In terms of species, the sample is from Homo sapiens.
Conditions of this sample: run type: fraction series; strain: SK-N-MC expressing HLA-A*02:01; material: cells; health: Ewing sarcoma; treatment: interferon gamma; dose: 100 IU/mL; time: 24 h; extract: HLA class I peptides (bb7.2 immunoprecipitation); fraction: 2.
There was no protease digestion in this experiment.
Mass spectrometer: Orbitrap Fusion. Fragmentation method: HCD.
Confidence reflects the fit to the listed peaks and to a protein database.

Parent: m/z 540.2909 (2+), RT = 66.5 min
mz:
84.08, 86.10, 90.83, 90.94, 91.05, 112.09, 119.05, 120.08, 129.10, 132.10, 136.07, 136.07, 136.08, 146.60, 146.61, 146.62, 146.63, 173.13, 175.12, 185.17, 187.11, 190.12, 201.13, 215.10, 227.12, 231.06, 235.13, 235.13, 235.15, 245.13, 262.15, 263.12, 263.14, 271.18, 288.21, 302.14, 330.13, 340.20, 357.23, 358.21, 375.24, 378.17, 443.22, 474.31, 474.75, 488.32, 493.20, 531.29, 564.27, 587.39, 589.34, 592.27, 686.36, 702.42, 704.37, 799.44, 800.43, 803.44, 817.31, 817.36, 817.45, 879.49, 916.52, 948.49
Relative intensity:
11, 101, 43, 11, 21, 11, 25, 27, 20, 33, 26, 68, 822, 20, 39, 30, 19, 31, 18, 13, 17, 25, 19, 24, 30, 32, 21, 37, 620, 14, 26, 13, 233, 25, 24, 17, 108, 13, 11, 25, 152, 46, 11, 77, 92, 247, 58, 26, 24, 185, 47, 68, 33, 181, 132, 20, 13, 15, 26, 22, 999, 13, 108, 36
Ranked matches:
* YVDDVISRI (confidence 0.99)
PTMs: none | Molecular formula: C48H78N12O16 | Explained intensity: 82% | Protein: Mediator of RNA polymerase II transcription subunit 27 (MED27, Q6P2C8) | Location: 161-169 | Organism: Homo sapiens | Order taken from the database: none
Matched peaks:
imm. L/I 86.10
imm. R-NH3 112.09
y1 132.10
imm. Y 136.08
int(IS-CO) 173.13
int(VD-CO) 187.11
int(IS) 201.13
int(VD) 215.10
int(DD) 231.06
a2 235.15
b2 263.14
y2-NH3 271.18
y2 288.21
int(VDD) 330.13
y3-H2O 357.23
y3-NH3 358.21
y3 375.24
b3 378.17
int(DDVI) 443.22
b8^2+ 474.75
y4 488.32
b4 493.20
precursor-H2O^2+ 531.29
a5 564.27
y5 587.39
b5 592.27
y6 702.42
y7-H2O 799.44
y7 817.45
y8 916.52
b8 948.49